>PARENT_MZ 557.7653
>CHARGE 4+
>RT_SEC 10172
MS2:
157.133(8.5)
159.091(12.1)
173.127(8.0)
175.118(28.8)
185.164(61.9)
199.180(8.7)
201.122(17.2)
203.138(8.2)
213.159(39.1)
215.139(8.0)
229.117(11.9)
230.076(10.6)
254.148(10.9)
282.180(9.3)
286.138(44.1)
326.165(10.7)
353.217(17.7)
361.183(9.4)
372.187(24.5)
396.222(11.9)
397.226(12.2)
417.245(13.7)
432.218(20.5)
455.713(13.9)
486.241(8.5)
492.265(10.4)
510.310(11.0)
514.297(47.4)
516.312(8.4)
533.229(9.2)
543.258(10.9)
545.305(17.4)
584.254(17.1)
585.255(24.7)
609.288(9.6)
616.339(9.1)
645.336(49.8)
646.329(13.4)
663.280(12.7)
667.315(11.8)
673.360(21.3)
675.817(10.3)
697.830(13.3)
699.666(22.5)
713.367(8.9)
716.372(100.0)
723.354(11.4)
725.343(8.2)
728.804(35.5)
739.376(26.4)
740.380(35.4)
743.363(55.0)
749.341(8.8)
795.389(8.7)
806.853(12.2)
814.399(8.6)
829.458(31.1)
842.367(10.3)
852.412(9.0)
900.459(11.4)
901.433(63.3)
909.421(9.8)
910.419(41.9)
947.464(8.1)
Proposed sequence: MPSAVGYQPTLGTDVGALQER plus a potassium ion in place of a proton (+37.956 Da), site not determined (0.40)
Peak assignments:
175.12  y1
432.22  y3
486.24  b5
543.26  b6
545.31  y4
616.34  y5
673.36  y6
697.83  y13(2+)

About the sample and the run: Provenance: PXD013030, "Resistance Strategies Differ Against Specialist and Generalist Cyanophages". The sample: organism: Synechococcus; treatment: cyanophage infection. Peptides were produced with trypsin as the protease. Acquired on Q Exactive with HCD.